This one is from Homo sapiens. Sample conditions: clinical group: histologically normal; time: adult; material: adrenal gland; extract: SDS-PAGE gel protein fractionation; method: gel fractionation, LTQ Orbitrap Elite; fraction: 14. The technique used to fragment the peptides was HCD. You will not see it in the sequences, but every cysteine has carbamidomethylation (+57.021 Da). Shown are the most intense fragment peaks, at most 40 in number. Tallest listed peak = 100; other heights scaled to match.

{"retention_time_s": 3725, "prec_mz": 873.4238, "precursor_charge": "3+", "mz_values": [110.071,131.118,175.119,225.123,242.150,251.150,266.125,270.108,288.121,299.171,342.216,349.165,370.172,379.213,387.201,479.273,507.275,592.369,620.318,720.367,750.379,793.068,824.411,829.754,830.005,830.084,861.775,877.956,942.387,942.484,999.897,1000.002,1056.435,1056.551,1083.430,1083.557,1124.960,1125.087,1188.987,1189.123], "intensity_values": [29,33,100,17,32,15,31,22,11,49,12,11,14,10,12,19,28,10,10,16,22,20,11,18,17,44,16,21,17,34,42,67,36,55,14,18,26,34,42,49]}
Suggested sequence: LQGAHLDETVWERPHEFWPDR 0.90
Modifications: none
Formula: C119H168N34O34
Theoretical neutral mass: 2617.2462 Da
Precursor error: +1.3 ppm
Matched intensity: 26%
Bond coverage: 4 of 20
Order not fixed by the main ion series: L1-Q2, A4-W18, P19-D20
Explained peaks: 175.119 is y1; 299.171 is b3; 242.150 is b2; 266.125 is int GAH; 110.071 is imm(H); 225.123 is b2-NH3; 370.172 is y3-NH3; 387.201 is y3